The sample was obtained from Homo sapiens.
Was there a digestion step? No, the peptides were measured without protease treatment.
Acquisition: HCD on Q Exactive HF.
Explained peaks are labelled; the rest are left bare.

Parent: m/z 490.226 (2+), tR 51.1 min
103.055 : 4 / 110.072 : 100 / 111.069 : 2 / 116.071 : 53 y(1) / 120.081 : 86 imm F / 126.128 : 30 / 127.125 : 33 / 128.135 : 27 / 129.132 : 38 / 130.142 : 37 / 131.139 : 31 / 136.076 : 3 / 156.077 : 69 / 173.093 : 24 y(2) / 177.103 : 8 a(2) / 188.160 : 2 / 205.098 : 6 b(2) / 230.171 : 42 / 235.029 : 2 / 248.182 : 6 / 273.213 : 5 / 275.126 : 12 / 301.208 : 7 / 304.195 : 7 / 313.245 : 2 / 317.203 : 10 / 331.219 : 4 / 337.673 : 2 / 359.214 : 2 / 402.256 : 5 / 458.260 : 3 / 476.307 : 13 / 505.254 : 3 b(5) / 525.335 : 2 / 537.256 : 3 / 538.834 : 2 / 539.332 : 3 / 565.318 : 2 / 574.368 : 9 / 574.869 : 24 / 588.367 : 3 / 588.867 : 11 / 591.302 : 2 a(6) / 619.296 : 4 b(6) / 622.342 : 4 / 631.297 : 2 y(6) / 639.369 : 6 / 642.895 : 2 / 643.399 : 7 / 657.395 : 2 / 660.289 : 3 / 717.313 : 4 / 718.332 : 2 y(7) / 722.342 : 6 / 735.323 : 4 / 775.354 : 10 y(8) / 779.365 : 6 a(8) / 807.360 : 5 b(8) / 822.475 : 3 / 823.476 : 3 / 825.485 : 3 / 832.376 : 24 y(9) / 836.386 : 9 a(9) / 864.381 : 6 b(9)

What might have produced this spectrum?
1) FGGSRNMGGP (0.99)

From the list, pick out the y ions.
y1, y2, y6, y7, y8 and y9.

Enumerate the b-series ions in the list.
b2, b5, b6, b8 and b9.

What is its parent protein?
Heterogeneous nuclear ribonucleoproteins A2/B1 (HNRNPA2B1, P22626), residues 321 to 330.